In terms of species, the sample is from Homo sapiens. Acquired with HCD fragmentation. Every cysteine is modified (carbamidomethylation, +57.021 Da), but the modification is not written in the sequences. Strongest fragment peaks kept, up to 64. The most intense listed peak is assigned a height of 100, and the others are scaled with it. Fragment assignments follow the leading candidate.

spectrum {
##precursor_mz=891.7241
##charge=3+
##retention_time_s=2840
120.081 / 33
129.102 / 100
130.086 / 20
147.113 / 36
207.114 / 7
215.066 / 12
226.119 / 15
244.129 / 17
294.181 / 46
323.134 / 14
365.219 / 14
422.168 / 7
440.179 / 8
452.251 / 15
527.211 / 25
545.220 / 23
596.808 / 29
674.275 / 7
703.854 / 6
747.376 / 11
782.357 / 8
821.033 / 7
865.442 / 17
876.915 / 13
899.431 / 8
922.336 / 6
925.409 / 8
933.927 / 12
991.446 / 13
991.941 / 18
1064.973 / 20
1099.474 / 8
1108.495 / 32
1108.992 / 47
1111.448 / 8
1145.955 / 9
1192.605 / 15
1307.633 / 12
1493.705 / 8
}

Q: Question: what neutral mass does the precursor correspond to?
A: 2672.150 Da, obtained as 3 × (m/z − 1.00728).

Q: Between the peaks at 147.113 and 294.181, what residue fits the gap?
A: Delta = 147.068; match: phenylalanine (F) (residue mass 147.068).

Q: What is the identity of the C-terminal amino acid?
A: The residue is lysine (K).

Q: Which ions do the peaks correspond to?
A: imm. F (120.081), y1-H2O (129.102), y1-NH3 (130.086), y1 (147.113), b2 (215.066), DK internal (244.129), y2 (294.181), y3 (365.219), b4-H2O (440.179), y4 (452.251), b5-H2O (527.211), b5 (545.220), y12^2 (596.808), b6-H2O (674.275), y14^2 (703.854), y15^2 (747.376), y9 (865.442), b8 (922.336), y18-NH3^2 (925.409), y18^2 (933.927), y19^2 (991.446), y19^2 iso1 (991.941), y20^2 (1064.973), y21^2 (1108.495), y21^2 iso1 (1108.992), y12 (1192.605), y13 (1307.633)

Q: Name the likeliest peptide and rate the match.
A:
- [Acetyl]-GDDKSFDDEESVDGNRPSSAASAFK	99%

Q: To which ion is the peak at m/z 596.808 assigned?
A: Ion y12^2 is the peak at m/z 596.808: the last 12 residues (GNRPSSAASAFK), charge 2+.

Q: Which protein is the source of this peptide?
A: CLIP-associating protein 2 (CLASP2, O75122), residues 4 to 28.

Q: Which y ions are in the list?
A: y1, y2, y3, y4, y9, y12, y13, y14, y15, y18, y19, y20 and y21.